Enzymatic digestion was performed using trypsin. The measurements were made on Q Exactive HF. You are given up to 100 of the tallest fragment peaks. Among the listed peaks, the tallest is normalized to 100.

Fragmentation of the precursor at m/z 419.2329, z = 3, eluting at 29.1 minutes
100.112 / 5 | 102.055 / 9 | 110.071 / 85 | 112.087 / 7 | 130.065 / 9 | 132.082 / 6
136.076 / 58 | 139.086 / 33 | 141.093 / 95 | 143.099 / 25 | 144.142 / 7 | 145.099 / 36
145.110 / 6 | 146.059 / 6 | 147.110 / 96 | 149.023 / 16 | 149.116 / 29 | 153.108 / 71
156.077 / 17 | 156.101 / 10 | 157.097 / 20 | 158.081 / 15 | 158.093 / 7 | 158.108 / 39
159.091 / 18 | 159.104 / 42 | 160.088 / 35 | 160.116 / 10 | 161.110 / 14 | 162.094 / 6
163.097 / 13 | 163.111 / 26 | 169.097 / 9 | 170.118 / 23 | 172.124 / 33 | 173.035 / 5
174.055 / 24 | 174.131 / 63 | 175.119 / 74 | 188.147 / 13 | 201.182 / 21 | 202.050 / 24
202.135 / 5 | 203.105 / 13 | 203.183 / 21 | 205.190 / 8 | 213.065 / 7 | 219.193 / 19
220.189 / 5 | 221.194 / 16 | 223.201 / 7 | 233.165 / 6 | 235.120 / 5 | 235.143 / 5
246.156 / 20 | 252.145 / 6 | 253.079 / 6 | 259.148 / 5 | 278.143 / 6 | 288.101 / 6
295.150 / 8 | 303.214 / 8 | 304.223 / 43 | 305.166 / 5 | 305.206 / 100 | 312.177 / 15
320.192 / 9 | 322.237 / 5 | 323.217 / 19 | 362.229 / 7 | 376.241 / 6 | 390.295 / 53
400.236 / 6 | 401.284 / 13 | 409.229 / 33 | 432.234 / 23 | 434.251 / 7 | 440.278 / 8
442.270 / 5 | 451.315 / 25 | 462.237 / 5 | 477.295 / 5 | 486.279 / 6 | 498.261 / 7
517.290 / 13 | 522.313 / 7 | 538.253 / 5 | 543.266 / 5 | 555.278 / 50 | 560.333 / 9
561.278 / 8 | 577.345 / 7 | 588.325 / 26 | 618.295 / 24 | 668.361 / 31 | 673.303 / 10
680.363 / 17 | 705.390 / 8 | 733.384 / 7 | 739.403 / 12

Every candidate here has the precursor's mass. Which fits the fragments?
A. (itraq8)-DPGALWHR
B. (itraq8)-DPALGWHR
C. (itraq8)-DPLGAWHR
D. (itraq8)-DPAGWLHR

Option: B; peptide: (itraq8)-DPALGWHR. Matched b and y ions by option: 5 for A, 9 for B, 5 for C and 6 for D.

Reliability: confident, 99%
Ions assigned: 110.071 immonium H, 175.119 y1, 555.278 y4, 668.361 y5, 588.325 b3, 159.091 immonium W, 312.177 y2, 517.290 b2, 739.403 y6, 560.333 a3, 295.150 y2-17, 498.261 y3, 112.087 immonium R-17, 158.093 y1-17, 278.143 y4^2, 538.253 y4-17